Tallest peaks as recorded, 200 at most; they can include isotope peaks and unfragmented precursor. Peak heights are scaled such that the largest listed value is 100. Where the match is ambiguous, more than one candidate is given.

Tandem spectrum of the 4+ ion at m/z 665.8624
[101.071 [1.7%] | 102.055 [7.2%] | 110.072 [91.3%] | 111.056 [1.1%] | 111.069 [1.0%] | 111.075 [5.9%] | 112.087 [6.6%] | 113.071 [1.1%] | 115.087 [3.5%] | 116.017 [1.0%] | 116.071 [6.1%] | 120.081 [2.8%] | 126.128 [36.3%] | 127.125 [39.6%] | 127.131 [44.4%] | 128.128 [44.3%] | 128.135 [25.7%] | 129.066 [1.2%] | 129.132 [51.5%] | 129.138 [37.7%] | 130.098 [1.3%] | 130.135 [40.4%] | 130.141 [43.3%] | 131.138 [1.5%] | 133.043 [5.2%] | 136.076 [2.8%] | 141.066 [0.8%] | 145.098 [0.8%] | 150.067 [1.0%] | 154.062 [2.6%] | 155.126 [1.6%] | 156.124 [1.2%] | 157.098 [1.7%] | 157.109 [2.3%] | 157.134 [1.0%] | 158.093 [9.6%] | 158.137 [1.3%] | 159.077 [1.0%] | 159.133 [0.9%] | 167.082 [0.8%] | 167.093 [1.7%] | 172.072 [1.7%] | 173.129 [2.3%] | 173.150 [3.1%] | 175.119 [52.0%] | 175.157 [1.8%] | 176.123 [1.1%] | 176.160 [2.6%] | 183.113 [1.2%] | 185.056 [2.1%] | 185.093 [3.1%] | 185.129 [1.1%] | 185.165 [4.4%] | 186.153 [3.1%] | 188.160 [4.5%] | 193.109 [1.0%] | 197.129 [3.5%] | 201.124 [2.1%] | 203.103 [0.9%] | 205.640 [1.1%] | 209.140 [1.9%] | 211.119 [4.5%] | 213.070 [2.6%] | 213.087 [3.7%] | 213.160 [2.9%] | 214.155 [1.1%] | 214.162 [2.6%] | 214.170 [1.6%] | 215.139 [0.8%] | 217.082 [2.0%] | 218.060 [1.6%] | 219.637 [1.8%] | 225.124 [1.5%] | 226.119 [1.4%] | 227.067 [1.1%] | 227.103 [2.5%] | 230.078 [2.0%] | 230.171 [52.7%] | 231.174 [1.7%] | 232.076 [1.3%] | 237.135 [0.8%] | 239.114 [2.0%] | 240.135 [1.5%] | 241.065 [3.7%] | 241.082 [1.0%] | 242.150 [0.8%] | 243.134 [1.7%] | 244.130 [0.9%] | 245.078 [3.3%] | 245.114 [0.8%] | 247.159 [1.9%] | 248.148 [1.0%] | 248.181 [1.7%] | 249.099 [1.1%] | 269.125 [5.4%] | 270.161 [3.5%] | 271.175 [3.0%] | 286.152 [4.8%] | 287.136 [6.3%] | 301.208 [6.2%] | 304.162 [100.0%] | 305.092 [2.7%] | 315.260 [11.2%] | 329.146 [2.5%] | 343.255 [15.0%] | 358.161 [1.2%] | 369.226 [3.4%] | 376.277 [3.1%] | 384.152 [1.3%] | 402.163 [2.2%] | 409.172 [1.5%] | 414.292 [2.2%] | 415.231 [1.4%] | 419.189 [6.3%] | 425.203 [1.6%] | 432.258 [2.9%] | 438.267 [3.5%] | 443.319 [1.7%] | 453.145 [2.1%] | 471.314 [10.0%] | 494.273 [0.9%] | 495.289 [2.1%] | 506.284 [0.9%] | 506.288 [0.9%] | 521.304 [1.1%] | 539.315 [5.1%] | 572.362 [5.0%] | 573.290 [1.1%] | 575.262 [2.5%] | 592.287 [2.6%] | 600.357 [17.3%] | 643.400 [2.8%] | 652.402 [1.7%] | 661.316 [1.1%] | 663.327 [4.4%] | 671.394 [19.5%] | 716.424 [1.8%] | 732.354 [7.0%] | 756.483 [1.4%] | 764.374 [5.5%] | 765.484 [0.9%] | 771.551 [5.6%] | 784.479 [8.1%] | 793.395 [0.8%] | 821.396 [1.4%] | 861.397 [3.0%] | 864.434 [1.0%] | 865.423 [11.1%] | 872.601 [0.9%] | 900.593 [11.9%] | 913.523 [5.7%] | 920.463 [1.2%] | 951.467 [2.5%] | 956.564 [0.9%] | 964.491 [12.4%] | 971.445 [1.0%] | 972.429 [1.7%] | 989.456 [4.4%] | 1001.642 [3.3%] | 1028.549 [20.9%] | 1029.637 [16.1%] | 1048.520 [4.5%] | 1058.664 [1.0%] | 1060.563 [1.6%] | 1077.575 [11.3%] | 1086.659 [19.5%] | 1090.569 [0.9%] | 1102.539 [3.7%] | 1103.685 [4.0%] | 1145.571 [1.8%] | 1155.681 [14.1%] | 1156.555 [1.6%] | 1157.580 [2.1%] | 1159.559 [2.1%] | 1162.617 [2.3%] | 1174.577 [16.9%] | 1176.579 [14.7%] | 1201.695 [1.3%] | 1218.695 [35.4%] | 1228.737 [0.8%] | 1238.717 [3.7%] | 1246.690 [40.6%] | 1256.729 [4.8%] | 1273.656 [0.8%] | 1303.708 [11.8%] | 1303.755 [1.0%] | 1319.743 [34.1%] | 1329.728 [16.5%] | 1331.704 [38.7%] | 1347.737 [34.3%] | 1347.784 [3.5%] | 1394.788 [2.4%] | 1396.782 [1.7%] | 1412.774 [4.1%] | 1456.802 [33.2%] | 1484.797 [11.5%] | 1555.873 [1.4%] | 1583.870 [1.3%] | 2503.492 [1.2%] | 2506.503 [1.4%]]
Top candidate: [TMT6plex]-ALK[TMT6plex]EEGC[Carbamidomethyl]THVIVTTAC[Carbamidomethyl]GSLR 99%
Calculated mass: 2659.4191 Da
Precursor error: +0.5 ppm
Explained intensity: 61%
Measured neutral mass: 2659.420 Da
Cleavage: one end was not made by the enzyme
Peak labels: 175.119 [y1 +R] | 432.258 [y4 +GSL] | 592.287 [y5 +C[Carbamidomethyl]] | 663.327 [y6 +A] | 764.374 [y7 +T] | 865.423 [y8 +T] | 964.491 [y9 +V] | 1077.575 [y10 +I] | 301.208 [b1 +[TMT6plex]-A] | 414.292 [b2 +L] | 771.551 [b3 +K[TMT6plex]] | 900.593 [b4 +E] | 1029.637 [b5 +E] | 1086.659 [b6 +G] | 1246.690 [b7 +C[Carbamidomethyl]] | 1347.737 [b8 +T] | 1484.797 [b9 +H] | 1583.870 [b10 +V] | 157.109 [y1-H2O] | 158.093 [y1-NH3] | 271.175 [y2-NH3] | 415.231 [y4-NH3] | 575.262 [y5-NH3] | 1329.728 [b8-H2O] | 872.601 [a4] | 1001.642 [a5] | 1058.664 [a6] | 1218.695 [a7] | 1319.743 [a8] | 1456.802 [a9] | 1555.873 [a10] | 305.092 [int. C[Carbamidomethyl]GS] | 102.055 [immonium E] | 110.072 [immonium H] | 112.087 [immonium R-NH3] | 133.043 [immonium C(cam)] | 230.171 [tag ion] | 126.128 [reporter] | 127.125 [reporter] | 127.131 [reporter] | 128.128 [reporter] | 128.135 [reporter] | 129.132 [reporter] | 129.138 [reporter] | 130.135 [reporter] | 130.141 [reporter] | 131.138 [reporter] | 111.075 [immonium H 13C] | 176.123 [y1 13C] | 231.174 [tag ion 13C]

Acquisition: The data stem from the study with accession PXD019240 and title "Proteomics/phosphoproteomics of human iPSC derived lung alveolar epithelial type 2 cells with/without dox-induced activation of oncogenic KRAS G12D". Organism: Homo sapiens. The sample: strain: iPSC line with NKX2-1 GFP and SFTPC tdTomato reporters; material: iPSC-derived alveolar epithelial type 2 cells; genotype: doxycycline-inducible KRAS G12D in AAVS1; extract: whole proteome; tmt mix: doxycycline vs vehicle. The protein sample was treated with trypsin for digestion. Spectra from Q Exactive HF-X. Charge deconvolution was applied to those fragments whose charge was readable.